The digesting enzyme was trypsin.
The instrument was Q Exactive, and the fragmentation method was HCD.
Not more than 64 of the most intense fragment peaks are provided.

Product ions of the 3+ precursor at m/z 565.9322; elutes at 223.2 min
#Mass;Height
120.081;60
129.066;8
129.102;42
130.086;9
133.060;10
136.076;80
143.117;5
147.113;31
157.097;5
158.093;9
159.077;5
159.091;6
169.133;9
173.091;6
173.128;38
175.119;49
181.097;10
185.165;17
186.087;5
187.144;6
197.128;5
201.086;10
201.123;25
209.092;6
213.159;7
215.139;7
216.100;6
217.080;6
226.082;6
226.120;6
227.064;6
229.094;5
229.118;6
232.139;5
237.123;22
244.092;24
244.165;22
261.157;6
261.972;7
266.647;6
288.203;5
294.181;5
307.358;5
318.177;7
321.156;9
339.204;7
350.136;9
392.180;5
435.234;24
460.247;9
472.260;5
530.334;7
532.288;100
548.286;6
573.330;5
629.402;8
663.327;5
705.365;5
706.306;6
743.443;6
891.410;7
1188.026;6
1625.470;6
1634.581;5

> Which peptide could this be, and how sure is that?
1) DQADYLVNNMPPYR: secure, 99%

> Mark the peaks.
136.076 Imm-Y, 158.093 y1-NH3+, 175.119 y1+, 216.100 a2+, 226.082 b2-H2O+, 227.064 b2-NH3+, 244.092 b2+, 266.647 y4++, 321.156 y2-NH3+, 350.136 internal-ADY, 392.180 internal-DYL, 435.234 y3+, 532.288 y4+, 663.327 y5+, 706.306 b6+, 891.410 y7+

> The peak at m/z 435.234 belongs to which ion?
The ion y3+ accounts for m/z 435.234: the last 3 residues (PYR), charge 1+.

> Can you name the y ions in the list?
y1, y3, y4, y5 and y7.

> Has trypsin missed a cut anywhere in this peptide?
Zero.